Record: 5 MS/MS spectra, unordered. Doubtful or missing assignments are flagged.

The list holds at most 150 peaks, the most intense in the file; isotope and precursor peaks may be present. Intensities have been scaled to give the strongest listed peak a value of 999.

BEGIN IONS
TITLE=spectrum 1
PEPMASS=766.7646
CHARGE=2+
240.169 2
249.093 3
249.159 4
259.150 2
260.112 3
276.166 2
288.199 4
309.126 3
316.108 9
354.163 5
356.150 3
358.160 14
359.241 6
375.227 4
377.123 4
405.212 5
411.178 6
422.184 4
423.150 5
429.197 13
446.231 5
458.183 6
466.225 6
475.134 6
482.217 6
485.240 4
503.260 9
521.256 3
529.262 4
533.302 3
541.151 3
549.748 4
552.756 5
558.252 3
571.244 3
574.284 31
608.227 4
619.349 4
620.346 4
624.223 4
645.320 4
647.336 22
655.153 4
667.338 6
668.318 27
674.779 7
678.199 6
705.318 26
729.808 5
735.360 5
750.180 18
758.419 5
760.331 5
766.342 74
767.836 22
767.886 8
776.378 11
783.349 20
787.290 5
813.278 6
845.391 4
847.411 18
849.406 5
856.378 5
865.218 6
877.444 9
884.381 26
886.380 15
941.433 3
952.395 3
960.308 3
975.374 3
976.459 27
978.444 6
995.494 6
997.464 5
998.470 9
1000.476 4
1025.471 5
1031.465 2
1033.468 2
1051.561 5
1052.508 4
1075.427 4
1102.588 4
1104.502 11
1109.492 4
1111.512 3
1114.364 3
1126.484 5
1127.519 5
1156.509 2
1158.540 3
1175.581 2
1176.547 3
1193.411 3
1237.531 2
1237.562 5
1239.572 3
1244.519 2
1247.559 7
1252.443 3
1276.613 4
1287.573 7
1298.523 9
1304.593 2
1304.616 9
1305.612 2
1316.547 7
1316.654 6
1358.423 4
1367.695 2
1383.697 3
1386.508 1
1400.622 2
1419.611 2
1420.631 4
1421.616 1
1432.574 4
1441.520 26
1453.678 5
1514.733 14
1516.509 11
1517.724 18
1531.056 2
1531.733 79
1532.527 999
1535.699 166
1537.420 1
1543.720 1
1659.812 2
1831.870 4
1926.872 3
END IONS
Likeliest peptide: YC(cam)EC(cam)DDFSC(cam)VR with a sodium ion in place of a proton (+21.982 Da) (unlocalised) (40%)
Annotated peaks:
- 475.134: b3
- 521.256: y4
- 668.318: y5
- 750.180: b5
- 783.349: y6
- 865.218: b6
- 1358.423: b10
- 1532.527: p

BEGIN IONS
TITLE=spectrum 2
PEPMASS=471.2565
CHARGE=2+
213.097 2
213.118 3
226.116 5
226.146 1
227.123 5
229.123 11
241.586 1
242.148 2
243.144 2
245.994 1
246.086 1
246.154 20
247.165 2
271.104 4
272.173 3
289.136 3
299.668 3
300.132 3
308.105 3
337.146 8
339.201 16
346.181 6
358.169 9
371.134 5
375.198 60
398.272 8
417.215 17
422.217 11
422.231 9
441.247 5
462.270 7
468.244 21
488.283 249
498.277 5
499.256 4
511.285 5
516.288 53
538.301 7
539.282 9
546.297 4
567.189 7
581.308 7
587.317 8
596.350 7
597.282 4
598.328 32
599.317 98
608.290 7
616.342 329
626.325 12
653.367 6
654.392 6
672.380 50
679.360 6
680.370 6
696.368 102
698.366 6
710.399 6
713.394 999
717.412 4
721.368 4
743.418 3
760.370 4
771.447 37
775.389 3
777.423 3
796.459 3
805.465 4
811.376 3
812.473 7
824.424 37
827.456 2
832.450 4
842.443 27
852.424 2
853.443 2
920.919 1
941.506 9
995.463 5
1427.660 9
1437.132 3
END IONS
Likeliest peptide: VEPQLEAR (99%)
Modifications: none
Order not fixed by the main ion series: A7-R8
Annotated peaks:
- 229.123: b2
- 242.148: int(QL)
- 246.154: y2
- 299.668: y5-H2O++
- 339.201: int(PQL)
- 358.169: y3-NH3
- 375.198: y3
- 468.244: int(EPQL)
- 488.283: y4
- 539.282: int(PQLEA)
- 598.328: y5-H2O
- 599.317: y5-NH3
- 616.342: y5
- 696.368: b6
- 713.394: y6
- 824.424: y7-H2O
- 842.443: y7
- 941.506: p

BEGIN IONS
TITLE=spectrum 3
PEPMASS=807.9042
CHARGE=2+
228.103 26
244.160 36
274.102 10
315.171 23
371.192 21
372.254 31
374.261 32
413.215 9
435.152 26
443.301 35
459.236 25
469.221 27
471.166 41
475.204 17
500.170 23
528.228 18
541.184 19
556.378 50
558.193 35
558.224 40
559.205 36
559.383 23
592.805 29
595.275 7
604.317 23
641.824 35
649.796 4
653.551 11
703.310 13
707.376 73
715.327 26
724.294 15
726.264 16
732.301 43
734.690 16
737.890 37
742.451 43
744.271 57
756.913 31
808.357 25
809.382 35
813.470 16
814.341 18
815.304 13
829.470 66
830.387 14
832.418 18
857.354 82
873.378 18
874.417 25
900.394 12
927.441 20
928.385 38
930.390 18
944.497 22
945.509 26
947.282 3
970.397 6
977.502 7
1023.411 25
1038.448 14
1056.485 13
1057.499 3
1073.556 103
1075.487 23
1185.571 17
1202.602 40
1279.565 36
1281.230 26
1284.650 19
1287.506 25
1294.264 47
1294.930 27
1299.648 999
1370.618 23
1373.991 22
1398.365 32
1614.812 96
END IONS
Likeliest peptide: CVLPEEDSGELAKPK (99%)
Modifications: none
Order not fixed by the main ion series: C1-L3, K13-K15
Annotated peaks:
- 274.102: int(SGE)
- 371.192: int(GELA)
- 372.254: y3
- 443.301: y4
- 556.378: y5
- 592.805: y11-H2O++
- 641.824: y12-NH3++
- 742.451: y7
- 829.470: y8
- 873.378: b8
- 930.390: b9
- 944.497: y9
- 1073.556: y10
- 1185.571: y11-NH3
- 1202.602: y11
- 1299.648: y12
- 1614.812: p

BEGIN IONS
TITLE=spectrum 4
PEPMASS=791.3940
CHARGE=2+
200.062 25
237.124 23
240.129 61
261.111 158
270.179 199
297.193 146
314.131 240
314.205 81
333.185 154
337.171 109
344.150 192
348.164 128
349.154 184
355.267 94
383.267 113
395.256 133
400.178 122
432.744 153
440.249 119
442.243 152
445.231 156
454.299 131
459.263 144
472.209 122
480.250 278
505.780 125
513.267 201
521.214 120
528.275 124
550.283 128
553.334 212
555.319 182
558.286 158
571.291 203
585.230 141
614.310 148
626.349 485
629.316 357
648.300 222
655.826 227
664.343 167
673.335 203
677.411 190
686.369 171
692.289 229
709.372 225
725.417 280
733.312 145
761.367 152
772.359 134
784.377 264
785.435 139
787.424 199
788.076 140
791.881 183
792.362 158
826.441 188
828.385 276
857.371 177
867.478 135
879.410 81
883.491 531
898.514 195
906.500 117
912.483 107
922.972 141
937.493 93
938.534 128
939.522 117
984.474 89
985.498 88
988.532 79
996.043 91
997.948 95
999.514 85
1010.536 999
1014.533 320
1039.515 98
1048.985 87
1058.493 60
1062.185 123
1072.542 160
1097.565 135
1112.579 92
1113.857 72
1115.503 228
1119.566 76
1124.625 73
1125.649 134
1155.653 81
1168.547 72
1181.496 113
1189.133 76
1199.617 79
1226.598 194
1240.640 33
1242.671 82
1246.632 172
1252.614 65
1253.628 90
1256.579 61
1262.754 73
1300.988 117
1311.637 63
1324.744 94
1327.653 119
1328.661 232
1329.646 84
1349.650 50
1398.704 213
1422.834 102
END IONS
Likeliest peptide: IVGLDQVTGMTETAF (85%)
Modifications: none
Order not fixed by the main ion series: I1-G3, D5-Q6, T8-G9, T11-T13, A14-F15
Annotated peaks:
- 237.124: y2
- 270.179: b3
- 383.267: b4
- 626.349: b6
- 725.417: b7
- 857.371: y8
- 883.491: b9
- 1014.533: b10
- 1097.565: b11-H2O
- 1181.496: y11-H2O
- 1226.598: b12-H2O
- 1327.653: b13-H2O
- 1328.661: b13-NH3
- 1398.704: b14-H2O

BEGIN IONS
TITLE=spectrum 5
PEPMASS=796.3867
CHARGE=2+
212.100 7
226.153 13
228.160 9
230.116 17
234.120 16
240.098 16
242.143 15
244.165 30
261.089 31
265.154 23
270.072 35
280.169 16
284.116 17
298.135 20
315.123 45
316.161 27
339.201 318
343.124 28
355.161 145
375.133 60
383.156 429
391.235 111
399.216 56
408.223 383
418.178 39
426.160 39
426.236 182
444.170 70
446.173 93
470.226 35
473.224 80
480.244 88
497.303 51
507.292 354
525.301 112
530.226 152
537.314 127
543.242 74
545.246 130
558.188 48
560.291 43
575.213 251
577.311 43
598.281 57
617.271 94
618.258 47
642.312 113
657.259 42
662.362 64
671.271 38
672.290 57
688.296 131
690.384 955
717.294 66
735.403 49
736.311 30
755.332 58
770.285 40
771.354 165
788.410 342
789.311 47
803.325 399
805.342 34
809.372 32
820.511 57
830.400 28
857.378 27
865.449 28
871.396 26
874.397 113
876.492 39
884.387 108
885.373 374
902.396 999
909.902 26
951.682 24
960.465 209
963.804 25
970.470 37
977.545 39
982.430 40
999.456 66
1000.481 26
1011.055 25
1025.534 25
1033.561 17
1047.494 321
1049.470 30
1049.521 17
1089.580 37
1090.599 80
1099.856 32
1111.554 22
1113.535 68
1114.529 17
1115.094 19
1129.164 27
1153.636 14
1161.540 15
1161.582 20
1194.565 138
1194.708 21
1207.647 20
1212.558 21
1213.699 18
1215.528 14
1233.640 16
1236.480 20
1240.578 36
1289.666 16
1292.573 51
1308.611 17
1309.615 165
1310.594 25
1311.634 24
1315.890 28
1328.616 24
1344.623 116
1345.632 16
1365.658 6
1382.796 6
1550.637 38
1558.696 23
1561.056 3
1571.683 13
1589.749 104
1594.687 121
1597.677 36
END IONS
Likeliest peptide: MENAELDVPIQSVF (99%)
Modifications: none
Order not fixed by the main ion series: M1-E2, V13-F14
Annotated peaks:
- 261.089: b2
- 265.154: y2
- 339.201: int(PIQ)
- 375.133: b3
- 418.178: a4
- 426.236: int(PIQS)
- 444.170: int(ENAE)
- 446.173: b4
- 480.244: y4
- 525.301: int(PIQSV)
- 558.188: b5-NH3
- 575.213: b5
- 671.271: b6-NH3
- 688.296: b6
- 690.384: y6
- 803.325: b7
- 874.397: a8
- 884.387: b8-H2O
- 885.373: b8-NH3
- 902.396: b8
- 982.430: b9-NH3
- 999.456: b9
- 1240.578: b11
- 1309.615: b12-H2O
- 1310.594: b12-NH3

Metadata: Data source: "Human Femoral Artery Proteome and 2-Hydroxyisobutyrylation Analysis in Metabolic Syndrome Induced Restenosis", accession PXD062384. The specimen is from Homo sapiens. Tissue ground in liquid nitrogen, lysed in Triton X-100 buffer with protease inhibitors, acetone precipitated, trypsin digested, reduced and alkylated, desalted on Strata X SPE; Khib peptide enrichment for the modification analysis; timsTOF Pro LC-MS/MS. enzyme=trypsin. The instrument in this experiment was timsTOF Pro. Fragment peaks have been charge-reduced to 1+ wherever their charge could be determined.